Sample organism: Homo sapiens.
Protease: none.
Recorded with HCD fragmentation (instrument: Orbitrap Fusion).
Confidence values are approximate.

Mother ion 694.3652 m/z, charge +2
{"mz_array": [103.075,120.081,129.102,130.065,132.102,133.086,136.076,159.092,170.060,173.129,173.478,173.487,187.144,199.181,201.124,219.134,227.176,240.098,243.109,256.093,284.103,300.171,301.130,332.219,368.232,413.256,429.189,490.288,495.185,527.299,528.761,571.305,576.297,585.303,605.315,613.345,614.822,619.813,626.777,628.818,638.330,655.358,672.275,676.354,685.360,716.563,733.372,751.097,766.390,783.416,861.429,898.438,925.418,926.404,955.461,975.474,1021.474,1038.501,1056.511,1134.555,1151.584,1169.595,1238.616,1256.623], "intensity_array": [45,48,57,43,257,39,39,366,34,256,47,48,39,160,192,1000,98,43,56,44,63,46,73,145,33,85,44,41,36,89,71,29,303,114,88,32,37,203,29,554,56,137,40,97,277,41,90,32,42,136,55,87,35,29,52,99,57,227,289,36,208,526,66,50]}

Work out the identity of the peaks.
{"132.10": "y1", "159.09": "W immonium", "199.18": "a2", "201.12": "y2-H2O", "219.13": "y2", "227.18": "b2", "243.11": "int(NQ)", "300.17": "int(LW)", "301.13": "int(WN)", "332.22": "y3", "413.26": "b3", "429.19": "int(WNQ)", "490.29": "y5", "527.30": "b4", "605.32": "y6", "638.33": "b5-NH3", "655.36": "b5", "685.36": "parent-H2O++", "733.37": "y7", "766.39": "b6-NH3", "783.42": "b6", "861.43": "y8", "898.44": "b7", "955.46": "b8", "975.47": "y9", "1038.50": "b9-H2O", "1056.51": "b9", "1151.58": "b10-H2O", "1169.60": "b10", "1238.62": "b11-H2O", "1256.62": "b11"}

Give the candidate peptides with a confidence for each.
LLWNQQDGTLSL
P(correct): 99%
Could also be: none

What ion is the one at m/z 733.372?
Assignment for m/z 733.372: y7, i.e. the last 7 residues (QDGTLSL), charge 1+.